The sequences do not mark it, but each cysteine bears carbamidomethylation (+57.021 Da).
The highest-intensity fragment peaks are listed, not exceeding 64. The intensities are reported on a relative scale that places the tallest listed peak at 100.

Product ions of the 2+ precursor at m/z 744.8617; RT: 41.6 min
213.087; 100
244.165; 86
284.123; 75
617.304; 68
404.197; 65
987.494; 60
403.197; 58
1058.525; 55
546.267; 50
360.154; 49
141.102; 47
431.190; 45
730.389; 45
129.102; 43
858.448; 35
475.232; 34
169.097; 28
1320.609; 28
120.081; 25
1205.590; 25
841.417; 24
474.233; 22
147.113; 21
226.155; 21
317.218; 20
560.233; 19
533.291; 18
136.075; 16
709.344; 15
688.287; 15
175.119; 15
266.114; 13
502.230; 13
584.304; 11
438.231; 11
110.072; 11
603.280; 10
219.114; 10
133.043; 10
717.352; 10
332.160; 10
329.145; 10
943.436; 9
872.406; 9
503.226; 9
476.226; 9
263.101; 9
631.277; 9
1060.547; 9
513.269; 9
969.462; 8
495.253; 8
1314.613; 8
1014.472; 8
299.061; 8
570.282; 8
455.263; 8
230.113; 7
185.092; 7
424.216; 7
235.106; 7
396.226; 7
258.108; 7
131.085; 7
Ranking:
1. APDFAEQLAAACPK (99%)
Modified residues: only the fixed ones; Formula: C65H101N17O21S; Residues whose order the peaks leave open: none
Assigned peaks:
213.087; 100 = internal-PD
244.165; 86 = y2
284.123; 75 = b3
617.304; 68 = y6
404.197; 65 = y3
987.494; 60 = y9
403.197; 58 = a4
1058.525; 55 = y10
546.267; 50 = y5
360.154; 49 = internal-PDF
141.102; 47 = a2
431.190; 45 = b4
730.389; 45 = y7
129.102; 43 = y1-H2O
858.448; 35 = y8
475.232; 34 = y4
169.097; 28 = b2
1320.609; 28 = y12
120.081; 25 = Imm-F
1205.590; 25 = y11
841.417; 24 = y8-NH3
474.233; 22 = a5
147.113; 21 = y1
226.155; 21 = y2-H2O
317.218; 20 = ?
560.233; 19 = internal-PDFAE
533.291; 18 = ?
136.075; 16 = ?
709.344; 15 = y13^2
688.287; 15 = internal-PDFAEQ
175.119; 15 = ?
266.114; 13 = b3-H2O
502.230; 13 = b5
584.304; 11 = ?
438.231; 11 = ?
110.072; 11 = ?
603.280; 10 = a6
219.114; 10 = internal-FA
133.043; 10 = Imm-C(cam)
717.352; 10 = ?
332.160; 10 = ?
329.145; 10 = internal-AEQ
943.436; 9 = b9
872.406; 9 = b8
503.226; 9 = ?
476.226; 9 = ?
263.101; 9 = internal-DF
631.277; 9 = b6
1060.547; 9 = ?
513.269; 9 = ?
969.462; 8 = ?
495.253; 8 = ?
1314.613; 8 = ?
1014.472; 8 = b10
299.061; 8 = ?
570.282; 8 = ?
455.263; 8 = ?
230.113; 7 = internal-EQ-CO
185.092; 7 = internal-PD-CO
424.216; 7 = ?
235.106; 7 = internal-DF-CO
396.226; 7 = ?
258.108; 7 = internal-EQ
131.085; 7 = ?

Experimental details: The peptides result from digestion with trypsin. MS/MS on Q Exactive, fragmentation by HCD.